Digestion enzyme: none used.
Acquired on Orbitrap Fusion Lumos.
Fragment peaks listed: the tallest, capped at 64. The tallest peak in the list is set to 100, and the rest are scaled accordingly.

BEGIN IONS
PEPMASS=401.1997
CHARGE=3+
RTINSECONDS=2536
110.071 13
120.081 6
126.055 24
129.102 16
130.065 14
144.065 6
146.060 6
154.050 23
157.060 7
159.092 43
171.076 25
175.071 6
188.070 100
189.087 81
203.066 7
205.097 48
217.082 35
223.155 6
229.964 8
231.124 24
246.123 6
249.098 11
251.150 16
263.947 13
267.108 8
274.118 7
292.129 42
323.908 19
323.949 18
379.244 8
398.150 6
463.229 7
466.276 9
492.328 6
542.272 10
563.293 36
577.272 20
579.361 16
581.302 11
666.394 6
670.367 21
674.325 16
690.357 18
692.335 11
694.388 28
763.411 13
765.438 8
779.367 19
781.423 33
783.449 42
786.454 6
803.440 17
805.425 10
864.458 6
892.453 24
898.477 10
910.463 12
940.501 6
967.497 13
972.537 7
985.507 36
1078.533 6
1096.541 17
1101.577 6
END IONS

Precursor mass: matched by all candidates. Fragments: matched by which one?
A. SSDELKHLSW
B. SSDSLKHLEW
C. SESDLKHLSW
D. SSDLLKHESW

Answer: C

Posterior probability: 0.99
What each peak is: 189.09 (a(2)+), 205.10 (y(1)+), 159.09 (Imm-W), 292.13 (y(2)+), 783.45 (y(6)+), 985.51 (y(8)+), 217.08 (b(2)+), 892.45 (b(8)-H2O+), 670.37 (y(5)+), 779.37 (b(7)-H2O+), 1096.54 (y(9)-H2O+), 251.15 (internal HL), 110.07 (Imm-H), 967.50 (y(8)-H2O+), 910.46 (b(8)+), 542.27 (y(4)+), 898.48 (y(7)+), 466.28 (internal KHLS), 379.24 (internal LKH), 765.44 (y(6)-H2O+), 203.07 (internal SD), 274.12 (y(2)-H2O+), 223.16 (internal HL-CO), 492.33 (internal LKHL), 175.07 (internal SD-CO)